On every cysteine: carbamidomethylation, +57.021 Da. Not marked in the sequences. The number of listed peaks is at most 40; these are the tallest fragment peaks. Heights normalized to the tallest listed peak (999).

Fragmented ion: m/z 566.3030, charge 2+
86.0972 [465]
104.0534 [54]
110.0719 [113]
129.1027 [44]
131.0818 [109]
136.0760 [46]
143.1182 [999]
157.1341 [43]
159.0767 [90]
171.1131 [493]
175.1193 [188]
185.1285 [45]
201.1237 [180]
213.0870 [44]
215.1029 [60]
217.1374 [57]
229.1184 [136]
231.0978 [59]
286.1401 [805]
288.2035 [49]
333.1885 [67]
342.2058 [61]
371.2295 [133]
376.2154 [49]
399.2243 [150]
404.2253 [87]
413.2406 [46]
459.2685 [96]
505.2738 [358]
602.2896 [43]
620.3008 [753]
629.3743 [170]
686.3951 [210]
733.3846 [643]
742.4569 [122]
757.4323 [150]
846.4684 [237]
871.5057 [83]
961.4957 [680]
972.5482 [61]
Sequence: AVDLLDTASAR 99%
Modifications: none
Calculated monoisotopic mass: 1130.5932 Da
Error: -1.5 ppm
Matched intensity: 81%
Backbone bonds with an ion: 8 of 10
Source protein: Type VI secretion system ATPase TssH (tssH, A0A6L9JWV4)
Stretches of unproven order: A1-V2, S9-A10
Identified fragments: [(175.1193, "y1"), (333.1885, "y3"), (404.2253, "y4"), (505.2738, "y5"), (620.3008, "y6"), (733.3846, "y7"), (846.4684, "y8"), (961.4957, "y9"), (171.1131, "b2"), (286.1401, "b3"), (399.2243, "b4"), (602.2896, "y6-H2O"), (143.1182, "a2"), (371.2295, "a4"), (131.0818, "internal AS-CO"), (159.0767, "internal AS"), (201.1237, "internal DL-CO"), (215.1029, "internal VD"), (229.1184, "internal DL"), (342.2058, "internal DLL"), (86.0972, "immonium L/I")]
Probable co-eluting peptide: GYHKPIMLAGGIGNIR, 3+, precursor 566.32. Ions: y2 288.2035, y4 459.2685, y6 629.3743, y7 686.3951, y8 757.4323

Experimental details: Species: Photorhabdus laumondii. enzyme=trypsin. Instrument: Q Exactive.